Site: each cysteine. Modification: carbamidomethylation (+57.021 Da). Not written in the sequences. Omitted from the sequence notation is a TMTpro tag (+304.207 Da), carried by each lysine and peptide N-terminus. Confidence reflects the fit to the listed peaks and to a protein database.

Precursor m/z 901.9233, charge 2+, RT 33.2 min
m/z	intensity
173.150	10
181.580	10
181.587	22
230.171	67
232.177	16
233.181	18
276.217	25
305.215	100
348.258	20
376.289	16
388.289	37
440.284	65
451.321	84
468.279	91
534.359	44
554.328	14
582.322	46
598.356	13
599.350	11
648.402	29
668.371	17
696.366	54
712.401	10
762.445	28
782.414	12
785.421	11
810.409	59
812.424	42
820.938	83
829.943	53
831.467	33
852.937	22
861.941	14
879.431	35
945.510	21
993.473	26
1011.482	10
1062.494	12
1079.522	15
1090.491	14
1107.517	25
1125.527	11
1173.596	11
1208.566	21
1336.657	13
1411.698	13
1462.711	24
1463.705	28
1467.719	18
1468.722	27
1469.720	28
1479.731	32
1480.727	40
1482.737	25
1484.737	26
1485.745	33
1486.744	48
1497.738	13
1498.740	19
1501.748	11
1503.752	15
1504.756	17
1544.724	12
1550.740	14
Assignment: YNNNS[+79.9663]NNM[+15.9949]K (0.99)
Mods: phosphorylation on S5 and oxidation on M8; Calculated mass: 1801.8315 Da; Matched intensity: 42%; Backbone bonds with an ion: 7 of 8; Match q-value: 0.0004; Observed mass: 1801.832 Da
Peak identities:
mz,ion
451.321,y1
598.356,y2
712.401,y3
468.279,b1
582.322,b2
696.366,b3
810.409,b4
534.359,y2-CH4SO
648.402,y3-CH4SO
762.445,y4-CH4SO
879.431,b5-H3PO4
993.473,b6-H3PO4
1107.517,b7-H3PO4
440.284,a1
554.328,a2
668.371,a3
782.414,a4
852.937,parent-H3PO4++
305.215,intact tag

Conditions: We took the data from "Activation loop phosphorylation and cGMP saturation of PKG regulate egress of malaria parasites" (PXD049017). Sample organism: Plasmodium falciparum 3D7. Protein cleavage by trypsin. Peptides were fragmented with HCD and the spectra were recorded on Orbitrap Eclipse.